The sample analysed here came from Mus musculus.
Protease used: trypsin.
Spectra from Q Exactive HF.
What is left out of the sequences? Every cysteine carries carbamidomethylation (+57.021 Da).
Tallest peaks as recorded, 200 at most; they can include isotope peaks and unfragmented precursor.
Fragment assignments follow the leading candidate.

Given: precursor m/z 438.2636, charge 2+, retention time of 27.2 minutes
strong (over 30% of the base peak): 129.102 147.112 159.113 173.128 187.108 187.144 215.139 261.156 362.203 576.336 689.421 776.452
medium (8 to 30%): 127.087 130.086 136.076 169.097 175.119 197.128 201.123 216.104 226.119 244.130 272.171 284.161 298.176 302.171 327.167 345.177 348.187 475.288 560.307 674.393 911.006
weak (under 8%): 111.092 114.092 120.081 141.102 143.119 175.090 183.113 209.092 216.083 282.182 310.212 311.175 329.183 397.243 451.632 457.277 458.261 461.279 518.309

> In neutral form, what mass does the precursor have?
It is 874.513 Da, since (m/z − 1.00728) × 2 gives that value.

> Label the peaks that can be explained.
y1-18 at 129.102, y1-17 at 130.086, y1 at 147.112, a2 at 159.113, b2-18 at 169.097, int(SL-28) at 173.128, int(SL-18) at 183.113, b2 at 187.108, int(LT-28) at 187.144, int(LT-18) at 197.128, int(SL) at 201.123, int(LT) at 215.139, y2-17 at 244.130, y2 at 261.156, b3-18 at 282.182, int(SLT-18) at 284.161, int(SLT) at 302.171, int(LTN) at 329.183, y3-17 at 345.177, y3 at 362.203, y4-18 at 457.277, y4-17 at 458.261, y4 at 475.288, y5 at 576.336, y6 at 689.421, y7 at 776.452

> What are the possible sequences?
1) VSLTLTNK: 0.99